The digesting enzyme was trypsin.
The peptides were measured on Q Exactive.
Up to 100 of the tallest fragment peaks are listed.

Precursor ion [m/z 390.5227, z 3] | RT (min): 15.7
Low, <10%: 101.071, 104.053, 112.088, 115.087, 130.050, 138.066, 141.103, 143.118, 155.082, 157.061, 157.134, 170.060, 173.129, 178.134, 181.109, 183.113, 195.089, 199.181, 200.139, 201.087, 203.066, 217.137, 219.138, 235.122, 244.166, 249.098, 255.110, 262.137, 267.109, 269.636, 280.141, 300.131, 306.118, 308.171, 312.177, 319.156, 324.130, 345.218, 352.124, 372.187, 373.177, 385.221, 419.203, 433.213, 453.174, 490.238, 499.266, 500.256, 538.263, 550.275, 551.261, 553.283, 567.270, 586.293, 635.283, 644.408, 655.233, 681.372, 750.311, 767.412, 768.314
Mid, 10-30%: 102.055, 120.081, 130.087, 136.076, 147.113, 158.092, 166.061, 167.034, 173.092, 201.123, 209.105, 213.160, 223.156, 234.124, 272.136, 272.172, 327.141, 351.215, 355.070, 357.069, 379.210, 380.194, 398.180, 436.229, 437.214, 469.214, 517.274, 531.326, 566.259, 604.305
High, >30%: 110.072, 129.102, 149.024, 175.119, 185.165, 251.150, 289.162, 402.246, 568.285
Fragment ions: 175.119: y(1) +R; 289.162: y(2) +N; 402.246: y(3) +L; 517.274: y(4) +D; 604.305: y(5) +S; 251.150: b(2) +LH; 380.194: b(3) +E; 437.214: b(4) +G; 566.259: b(5) +E; 768.314: b(7) +SD; 158.092: y(1)-NH3; 272.136: y(2)-NH3; 385.221: y(3)-NH3; 499.266: y(4)-H2O; 586.293: y(5)-H2O; 419.203: b(4)-H2O; 635.283: b(6)-H2O; 750.311: b(7)-H2O; 223.156: a(2); 538.263: a(5); 306.118: int HEG-H2O; 324.130: int HEG; 453.174: int HEGE; 102.055: E immonium; 110.072: H immonium; 112.088: R-NH3 immonium
Candidate peptides:
1) LHEGESDLNR: high, 99%
Mods: none
Molecular formula: C47H76N16O19
Calculated mass: 1168.5473 Da
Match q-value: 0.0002